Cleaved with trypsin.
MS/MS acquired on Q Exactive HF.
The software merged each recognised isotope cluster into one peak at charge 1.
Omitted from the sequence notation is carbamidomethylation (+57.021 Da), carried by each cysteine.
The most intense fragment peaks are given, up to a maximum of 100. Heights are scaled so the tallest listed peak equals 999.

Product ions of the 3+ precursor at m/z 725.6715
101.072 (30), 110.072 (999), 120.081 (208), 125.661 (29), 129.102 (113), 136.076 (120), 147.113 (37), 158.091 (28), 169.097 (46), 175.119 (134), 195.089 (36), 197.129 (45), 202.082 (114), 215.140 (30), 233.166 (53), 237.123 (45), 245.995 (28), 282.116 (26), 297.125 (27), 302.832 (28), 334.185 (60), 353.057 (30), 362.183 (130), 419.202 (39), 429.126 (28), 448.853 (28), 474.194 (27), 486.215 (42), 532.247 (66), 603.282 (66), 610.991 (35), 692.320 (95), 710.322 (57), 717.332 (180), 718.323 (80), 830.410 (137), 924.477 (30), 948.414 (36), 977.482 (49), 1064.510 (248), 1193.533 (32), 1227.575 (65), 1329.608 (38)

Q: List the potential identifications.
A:
  (pyro)-QIHGFGSHTYSFINANNER (99%)

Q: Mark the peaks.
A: Imm-H (110.072); y9 (1064.510); Imm-F (120.081); y6 (717.332); y7 (830.410); y1 (175.119); b3 (362.183); Imm-Y (136.076); b7-H2O (692.320); y4 (532.247); y5 (603.282); y10 (1227.575); a3 (334.185); b7 (710.322); y8 (977.482); a2 (197.129); b4 (419.202); int HG (195.089); Imm-Q (101.072); y1-NH3 (158.091)